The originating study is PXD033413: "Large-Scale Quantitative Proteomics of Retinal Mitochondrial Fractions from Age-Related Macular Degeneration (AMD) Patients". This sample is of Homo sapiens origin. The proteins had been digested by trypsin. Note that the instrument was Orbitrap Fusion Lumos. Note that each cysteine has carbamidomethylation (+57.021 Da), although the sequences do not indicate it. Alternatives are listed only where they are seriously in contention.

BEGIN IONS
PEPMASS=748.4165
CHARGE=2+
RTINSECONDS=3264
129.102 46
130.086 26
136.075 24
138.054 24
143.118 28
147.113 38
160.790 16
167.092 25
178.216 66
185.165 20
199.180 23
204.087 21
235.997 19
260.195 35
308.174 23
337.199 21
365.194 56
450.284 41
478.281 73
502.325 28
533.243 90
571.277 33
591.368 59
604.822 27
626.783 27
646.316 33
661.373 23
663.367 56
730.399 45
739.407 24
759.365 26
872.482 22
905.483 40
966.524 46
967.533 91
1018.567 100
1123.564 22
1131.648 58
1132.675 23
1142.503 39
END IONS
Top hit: GIGHLLCKDELLK (confident, 99%)
Monoisotopic mass: 1494.8228 Da
Precursor error: -2.9 ppm
Backbone bonds with an ion: 8 of 12
Protein: D-glutamate cyclase, mitochondrial (DGLUCY, Q7Z3D6)
Residues: 310-322
Species: Homo sapiens
Order not fixed by the main ion series: G1-I2, G3-H4, C7-D9
What each peak is: y1-H2O 129.102, y1-NH3 130.086, a2 143.118, y1 147.113, y2 260.195, int IGH 308.174, a4 337.199, b4 365.194, a5 450.284, b5 478.281, y4 502.325, b6 591.368, y11++ 663.367, p-H2O++ 739.407, y7 905.483, y8 1018.567, b10 1123.564, y9 1131.648